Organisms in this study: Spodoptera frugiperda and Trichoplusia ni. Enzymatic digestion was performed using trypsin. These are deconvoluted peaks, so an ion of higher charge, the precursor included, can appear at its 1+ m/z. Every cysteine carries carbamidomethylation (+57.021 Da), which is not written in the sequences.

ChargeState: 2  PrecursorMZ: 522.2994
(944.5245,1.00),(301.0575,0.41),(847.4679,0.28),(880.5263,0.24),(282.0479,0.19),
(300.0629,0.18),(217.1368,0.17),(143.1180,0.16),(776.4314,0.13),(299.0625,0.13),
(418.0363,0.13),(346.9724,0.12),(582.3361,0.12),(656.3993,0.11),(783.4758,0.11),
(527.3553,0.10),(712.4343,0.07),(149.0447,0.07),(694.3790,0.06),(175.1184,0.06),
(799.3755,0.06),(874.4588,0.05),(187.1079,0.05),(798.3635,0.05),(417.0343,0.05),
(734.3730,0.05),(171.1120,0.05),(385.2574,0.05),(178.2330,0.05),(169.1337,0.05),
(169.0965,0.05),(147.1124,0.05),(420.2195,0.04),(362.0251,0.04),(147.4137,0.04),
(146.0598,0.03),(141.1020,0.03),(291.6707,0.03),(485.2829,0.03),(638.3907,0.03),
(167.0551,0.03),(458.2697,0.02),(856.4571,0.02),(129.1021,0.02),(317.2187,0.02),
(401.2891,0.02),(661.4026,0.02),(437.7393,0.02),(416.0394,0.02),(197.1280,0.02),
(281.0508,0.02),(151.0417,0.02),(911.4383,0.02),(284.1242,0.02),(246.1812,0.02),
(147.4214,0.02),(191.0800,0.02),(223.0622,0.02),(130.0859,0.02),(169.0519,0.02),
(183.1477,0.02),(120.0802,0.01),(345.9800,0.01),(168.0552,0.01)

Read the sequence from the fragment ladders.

At charge 2+, a precursor m/z of 522.2994 gives a neutral mass of 1042.584 Da.

y-ion series, C-terminus onward, starting at 19.018 (water plus a proton):
y1 175.1184: +156.1006 = R
y3 401.2891: +226.1707 = a mass that would fit L/I + L/I
y5 661.4026: +260.1135 = perhaps L/I + M(+15.99), or P + Y (order unknown)
y6 776.4314: +115.0288 = D
y7 847.4679: +71.0365 = A
y8 944.5245: +97.0566 = P
Remainder from the last y ion to MH+: 99.07 = V

These steps get as far as VPAD[260.1135 Da][226.1707 Da]R, leaving the gaps open.

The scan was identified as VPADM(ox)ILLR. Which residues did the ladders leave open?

260.1135 Da is M(ox)I, whose residues add up to 260.119.
226.1707 Da is LL, whose residues add up to 226.168.
The peptide's calculated mass is 1042.585 Da.

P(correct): 99%
Annotation:
m/z 175.1184: y1
m/z 401.2891: y3
m/z 661.4026: y5
m/z 776.4314: y6
m/z 847.4679: y7
m/z 944.5245: y8
m/z 197.1280: b2
m/z 712.4343: y6-CH4SO
m/z 783.4758: y7-CH4SO
m/z 880.5263: y8-CH4SO
m/z 169.1337: a2
m/z 284.1242: internal PAD